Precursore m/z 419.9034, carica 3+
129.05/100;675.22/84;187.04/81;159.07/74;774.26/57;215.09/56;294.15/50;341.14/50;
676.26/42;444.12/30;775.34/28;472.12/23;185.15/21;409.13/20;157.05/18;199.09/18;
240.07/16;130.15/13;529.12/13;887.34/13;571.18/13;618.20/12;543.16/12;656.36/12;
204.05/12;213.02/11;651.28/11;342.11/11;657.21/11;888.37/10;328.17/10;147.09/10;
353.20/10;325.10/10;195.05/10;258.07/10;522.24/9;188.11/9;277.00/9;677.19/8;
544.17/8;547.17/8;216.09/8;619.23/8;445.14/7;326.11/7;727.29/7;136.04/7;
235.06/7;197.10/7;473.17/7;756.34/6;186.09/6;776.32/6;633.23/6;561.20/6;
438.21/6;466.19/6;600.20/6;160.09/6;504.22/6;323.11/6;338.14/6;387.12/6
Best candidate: GVTLIVGGGYHGK (99%)
Modifications: none | Theoretical neutral mass: 1256.6877 Da | Backbone bonds with an ion: 11 of 12
Fragment assignments: 147.09 = y(1), 204.05 = y(2), 341.14 = y(3), 504.22 = y(4), 561.20 = y(5), 618.20 = y(6), 675.22 = y(7), 338.14 = y(7)^2+, 774.26 = y(8), 887.34 = y(9), 444.12 = y(9)^2+, 157.05 = b(2), 258.07 = b(3), 187.04 = y(2)-NH3, 323.11 = y(3)-H2O, 543.16 = y(5)-H2O, 240.07 = b(3)-H2O, 353.20 = b(4)-H2O, 466.19 = b(5)-H2O, 547.17 = b(12)-H2O^2+, 129.05 = a(2) or y(1)-H2O, 136.04 = immonium Y, 676.26 = y(7) M+1, 775.34 = y(8) M+1

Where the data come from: Source organism: Trichodesmium erythraeum IMS101. Sample details: strain: IMS101. The enzyme used for digestion was trypsin. Analysis was carried out on Orbitrap Fusion. Fragments were measured at unit resolution, so match them within 0.5 m/z.